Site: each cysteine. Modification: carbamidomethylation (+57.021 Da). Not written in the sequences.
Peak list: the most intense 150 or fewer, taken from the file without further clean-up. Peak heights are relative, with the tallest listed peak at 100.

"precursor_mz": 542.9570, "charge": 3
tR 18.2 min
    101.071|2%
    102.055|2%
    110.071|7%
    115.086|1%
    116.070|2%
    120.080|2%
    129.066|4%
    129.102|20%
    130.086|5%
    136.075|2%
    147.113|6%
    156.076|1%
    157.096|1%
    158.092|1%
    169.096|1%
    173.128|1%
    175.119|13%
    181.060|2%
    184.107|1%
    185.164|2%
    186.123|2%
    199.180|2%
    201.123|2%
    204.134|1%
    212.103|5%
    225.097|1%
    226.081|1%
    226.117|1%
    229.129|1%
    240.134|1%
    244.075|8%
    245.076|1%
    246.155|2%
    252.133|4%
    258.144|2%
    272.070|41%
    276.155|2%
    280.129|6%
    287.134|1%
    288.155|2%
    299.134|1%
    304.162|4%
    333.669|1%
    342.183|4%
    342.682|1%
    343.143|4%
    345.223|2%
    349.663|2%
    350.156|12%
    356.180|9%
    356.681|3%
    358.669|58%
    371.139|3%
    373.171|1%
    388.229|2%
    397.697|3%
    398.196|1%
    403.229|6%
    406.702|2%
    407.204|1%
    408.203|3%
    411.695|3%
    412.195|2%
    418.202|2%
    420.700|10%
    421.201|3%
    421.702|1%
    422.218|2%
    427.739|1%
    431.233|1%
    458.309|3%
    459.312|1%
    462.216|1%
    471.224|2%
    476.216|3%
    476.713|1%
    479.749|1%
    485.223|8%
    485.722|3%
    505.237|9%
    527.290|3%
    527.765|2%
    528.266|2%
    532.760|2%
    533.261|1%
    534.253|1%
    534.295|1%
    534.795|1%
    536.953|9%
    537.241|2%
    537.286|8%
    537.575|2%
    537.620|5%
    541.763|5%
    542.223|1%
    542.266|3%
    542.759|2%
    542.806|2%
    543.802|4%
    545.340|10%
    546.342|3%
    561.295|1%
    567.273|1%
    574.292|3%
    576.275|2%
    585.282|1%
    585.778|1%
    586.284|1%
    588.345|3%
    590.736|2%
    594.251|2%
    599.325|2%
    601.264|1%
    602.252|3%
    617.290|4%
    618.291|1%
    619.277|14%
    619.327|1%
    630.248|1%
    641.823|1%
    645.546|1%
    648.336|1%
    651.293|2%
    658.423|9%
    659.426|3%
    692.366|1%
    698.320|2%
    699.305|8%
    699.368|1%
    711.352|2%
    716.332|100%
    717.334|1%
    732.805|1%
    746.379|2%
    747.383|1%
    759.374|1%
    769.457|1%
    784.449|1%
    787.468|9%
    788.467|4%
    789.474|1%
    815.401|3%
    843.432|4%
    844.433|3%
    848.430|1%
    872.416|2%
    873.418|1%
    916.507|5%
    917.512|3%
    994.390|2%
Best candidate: SRSKDHEELSLVAR
Confidence: 99%
Close rivals: -
Modifications: none; Calculated mass: 1625.8485 Da; Mass error: +0.4 ppm; Explained intensity: 26%; Bond coverage: 10 of 13; Order not fixed by the main ion series: S1-R2, S3-D5
Peak identities:
y_1 175.119
y_2 246.155
y_3 345.223
y_4 458.309
y_5 545.340
y_6 658.423
y_7 787.468
y_8 916.507
y_9^2+ 527.290
y_12^2+ 692.366
b_5 574.292
b_6 711.352
b_6^2+ 356.180
b_7^2+ 420.700
b_8^2+ 485.223
b_10^2+ 585.282
b_11^2+ 641.823
y_1-17 158.092
y_2-17 229.129
y_7-18 769.457
b_7-18^2+ 411.695
b_8-18^2+ 476.216
b_9-18^2+ 532.760
b_10-18^2+ 576.275
precursor-18^3+ 536.953
Imm-E 102.055
Imm-H 110.071
b_6^2+ isotope 356.681
b_7-18^2+ isotope 412.195
b_7^2+ isotope 421.201
b_7^2+ 2nd isotope 421.702
y_4 isotope 459.312
b_8-18^2+ isotope 476.713
b_8^2+ isotope 485.722
b_9-18^2+ isotope 533.261
precursor-18^3+ isotope 537.286
precursor-18^3+ 2nd isotope 537.620
y_5 isotope 546.342
b_10^2+ isotope 585.778
b_10^2+ 2nd isotope 586.284
y_6 isotope 659.426
y_7 isotope 788.467
y_7 2nd isotope 789.474
y_8 isotope 917.512
Further peaks fit a co-eluting peptide: KGHVSFKPSLDQQR (3+), giving b_2 186.123, y_3 431.233, y_6 746.379, b_7 784.449, y_7 843.432

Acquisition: Protein cleavage by trypsin. The instrument used was Q Exactive HF-X.